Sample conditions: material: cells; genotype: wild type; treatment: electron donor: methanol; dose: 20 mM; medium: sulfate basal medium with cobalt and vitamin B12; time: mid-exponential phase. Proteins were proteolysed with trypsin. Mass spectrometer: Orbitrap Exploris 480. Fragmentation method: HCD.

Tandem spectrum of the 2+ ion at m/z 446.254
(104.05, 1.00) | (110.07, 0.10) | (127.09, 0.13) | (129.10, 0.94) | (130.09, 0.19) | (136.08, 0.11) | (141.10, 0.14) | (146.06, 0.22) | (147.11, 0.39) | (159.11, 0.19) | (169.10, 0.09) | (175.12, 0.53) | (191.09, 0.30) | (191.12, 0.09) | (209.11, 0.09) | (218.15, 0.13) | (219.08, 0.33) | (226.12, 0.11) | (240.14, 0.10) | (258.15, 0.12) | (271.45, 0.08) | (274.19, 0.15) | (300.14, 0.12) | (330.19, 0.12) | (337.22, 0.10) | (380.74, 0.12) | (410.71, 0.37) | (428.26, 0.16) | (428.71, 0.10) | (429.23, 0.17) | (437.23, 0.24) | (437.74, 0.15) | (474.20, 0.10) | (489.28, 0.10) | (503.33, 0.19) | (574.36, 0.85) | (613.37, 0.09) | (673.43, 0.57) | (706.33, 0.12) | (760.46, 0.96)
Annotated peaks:
- y1, 147.11
- y4, 503.33
- y5, 574.36
- y6, 673.43
- y6^2+, 337.22
- y7, 760.46
- b2, 219.08
- y1-H2O, 129.10
- y1-NH3, 130.09
- b3-H2O, 300.14
- a2, 191.09
- internal-EK-H2O, 240.14
- internal-EK, 258.15
- imm M, 104.05
Leading candidate: MSVAEKVK
Confidence in the match: high, 99%
PTMs: none | Share of listed intensity explained: 61% | Bond coverage: 5 of 7 | Observed mass: 890.493 Da | Stretches of unproven order: E5-V7